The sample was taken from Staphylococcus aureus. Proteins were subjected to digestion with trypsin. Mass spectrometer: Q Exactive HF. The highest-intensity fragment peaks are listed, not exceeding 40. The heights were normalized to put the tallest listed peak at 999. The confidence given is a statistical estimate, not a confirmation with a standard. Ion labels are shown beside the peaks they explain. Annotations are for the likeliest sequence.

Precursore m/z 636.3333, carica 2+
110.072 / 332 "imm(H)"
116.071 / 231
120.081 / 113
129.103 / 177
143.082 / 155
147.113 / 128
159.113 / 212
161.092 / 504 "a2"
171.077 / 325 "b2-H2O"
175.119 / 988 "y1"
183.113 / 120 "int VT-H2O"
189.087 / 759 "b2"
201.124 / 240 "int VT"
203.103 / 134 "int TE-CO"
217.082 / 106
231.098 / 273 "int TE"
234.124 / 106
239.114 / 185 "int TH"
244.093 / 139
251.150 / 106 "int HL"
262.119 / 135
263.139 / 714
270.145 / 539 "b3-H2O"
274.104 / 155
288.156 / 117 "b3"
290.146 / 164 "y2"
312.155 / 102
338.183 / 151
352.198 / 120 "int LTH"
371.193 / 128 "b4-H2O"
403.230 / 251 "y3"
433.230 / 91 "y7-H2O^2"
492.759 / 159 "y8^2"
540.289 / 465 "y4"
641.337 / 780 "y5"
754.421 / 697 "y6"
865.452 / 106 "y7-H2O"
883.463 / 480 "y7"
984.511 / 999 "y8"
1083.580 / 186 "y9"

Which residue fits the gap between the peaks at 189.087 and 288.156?
gap=99.069; residue=valine (V); residue mass=99.068

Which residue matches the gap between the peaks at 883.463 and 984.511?
That is a gap of 101.048, so it matches threonine (T) (residue mass 101.048).

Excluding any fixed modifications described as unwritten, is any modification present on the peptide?
No.

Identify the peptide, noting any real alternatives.
TSVTELTHLDR
Match probability: 99%
Other possibilities: none

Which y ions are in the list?
y1, y2, y3, y4, y5, y6, y7, y8 and y9.

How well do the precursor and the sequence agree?
The mass error is +0.2 ppm, as the calculated m/z is 636.3331.